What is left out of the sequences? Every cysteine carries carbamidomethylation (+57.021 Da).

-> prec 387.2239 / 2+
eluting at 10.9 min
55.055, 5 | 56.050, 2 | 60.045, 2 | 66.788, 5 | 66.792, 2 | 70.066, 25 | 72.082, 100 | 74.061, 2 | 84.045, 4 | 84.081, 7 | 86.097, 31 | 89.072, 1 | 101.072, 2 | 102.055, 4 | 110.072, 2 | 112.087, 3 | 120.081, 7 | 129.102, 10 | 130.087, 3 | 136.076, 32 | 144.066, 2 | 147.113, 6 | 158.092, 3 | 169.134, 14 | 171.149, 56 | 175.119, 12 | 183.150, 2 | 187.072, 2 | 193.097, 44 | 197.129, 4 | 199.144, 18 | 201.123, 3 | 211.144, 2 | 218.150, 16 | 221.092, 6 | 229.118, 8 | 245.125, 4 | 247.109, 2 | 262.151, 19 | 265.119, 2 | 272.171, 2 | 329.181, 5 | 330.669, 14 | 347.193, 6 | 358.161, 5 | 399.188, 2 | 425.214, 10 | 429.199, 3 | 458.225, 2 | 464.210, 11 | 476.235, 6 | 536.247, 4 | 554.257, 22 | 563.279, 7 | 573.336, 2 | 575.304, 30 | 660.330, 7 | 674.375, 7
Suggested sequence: VVVEEAK
Est. probability: 0.99
Modifications: none | Theoretical neutral mass: 772.4331 Da | Mass error: +0.2 ppm | Bonds covered: 6 of 6 | Protein match: 4-hydroxy-tetrahydrodipicolinate synthase (dapA, Q1CZV8) | Precursor neutral mass: 772.433 Da | Order not shown by the fragments: none
Annotation:
72.082,imm(V)
84.045,imm(E-H2O)
84.081,imm(K-NH3)
102.055,imm(E)
129.102,y1-H2O
130.087,y1-NH3
147.113,y1
171.149,a2
199.144,b2
201.123,y2-NH3
218.150,y2
229.118,VE internal
329.181,y3-H2O
347.193,y3
358.161,VEE internal
429.199,VEEA internal
458.225,y4-H2O
476.235,y4
575.304,y5
674.375,y6

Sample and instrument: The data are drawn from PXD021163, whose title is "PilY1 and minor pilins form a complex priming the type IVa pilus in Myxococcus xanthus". Biological source: Myxococcus xanthus DK 1622. Protein cleavage by trypsin. The instrument was Q Exactive.